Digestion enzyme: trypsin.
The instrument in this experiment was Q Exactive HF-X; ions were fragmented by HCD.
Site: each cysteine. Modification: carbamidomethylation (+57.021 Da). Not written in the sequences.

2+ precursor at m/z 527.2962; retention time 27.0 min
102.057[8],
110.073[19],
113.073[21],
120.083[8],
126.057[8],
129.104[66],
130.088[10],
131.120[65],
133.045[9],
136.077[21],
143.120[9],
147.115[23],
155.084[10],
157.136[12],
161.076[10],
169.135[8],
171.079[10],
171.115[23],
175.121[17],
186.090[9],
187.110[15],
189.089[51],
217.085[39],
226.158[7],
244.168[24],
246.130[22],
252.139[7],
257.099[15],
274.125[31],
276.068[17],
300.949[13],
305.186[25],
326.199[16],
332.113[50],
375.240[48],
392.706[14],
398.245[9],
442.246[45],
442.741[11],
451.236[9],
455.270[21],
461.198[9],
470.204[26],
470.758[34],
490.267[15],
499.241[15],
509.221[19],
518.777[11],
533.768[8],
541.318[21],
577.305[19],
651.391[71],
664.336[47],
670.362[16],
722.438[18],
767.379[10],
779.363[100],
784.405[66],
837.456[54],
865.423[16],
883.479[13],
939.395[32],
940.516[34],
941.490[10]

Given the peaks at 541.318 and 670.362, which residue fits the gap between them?
The interval measures 129.044 and matches glutamate (E), residue mass 129.043.

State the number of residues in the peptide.
A total of 10 residues.

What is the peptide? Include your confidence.
LGVNEVHGTK (99%)

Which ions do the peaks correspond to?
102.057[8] imm(E),
110.073[19] imm(H),
113.073[21] ?,
120.083[8] ?,
126.057[8] ?,
129.104[66] y1-H2O,
130.088[10] y1-NH3,
131.120[65] ?,
133.045[9] ?,
136.077[21] ?,
143.120[9] a2,
147.115[23] y1,
155.084[10] ?,
157.136[12] ?,
161.076[10] ?,
169.135[8] ?,
171.079[10] ?,
171.115[23] b2,
175.121[17] ?,
186.090[9] ?,
187.110[15] ?,
189.089[51] ?,
217.085[39] ?,
226.158[7] ?,
244.168[24] ?,
246.130[22] ?,
252.139[7] ?,
257.099[15] ?,
274.125[31] ?,
276.068[17] ?,
300.949[13] ?,
305.186[25] y3,
326.199[16] ?,
332.113[50] ?,
375.240[48] ?,
392.706[14] y7 2+,
398.245[9] ?,
442.246[45] y4,
442.741[11] ?,
451.236[9] ?,
455.270[21] ?,
461.198[9] ?,
470.204[26] ?,
470.758[34] ?,
490.267[15] ?,
499.241[15] ?,
509.221[19] ?,
518.777[11] p-NH3 2+,
533.768[8] ?,
541.318[21] y5,
577.305[19] ?,
651.391[71] ?,
664.336[47] ?,
670.362[16] y6,
722.438[18] ?,
767.379[10] y7-NH3,
779.363[100] ?,
784.405[66] y7,
837.456[54] ?,
865.423[16] ?,
883.479[13] y8,
939.395[32] ?,
940.516[34] ?,
941.490[10] ?

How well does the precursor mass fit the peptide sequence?
The error is +15.5 ppm relative to the theoretical m/z of 527.2880.

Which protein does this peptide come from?
PF03932 family protein CutC (cutC, A0A5F0ME39, Carnobacterium divergens), residues 199 to 208.

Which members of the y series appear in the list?
y1, y3, y4, y5, y6, y7 and y8.

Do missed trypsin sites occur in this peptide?
It has none.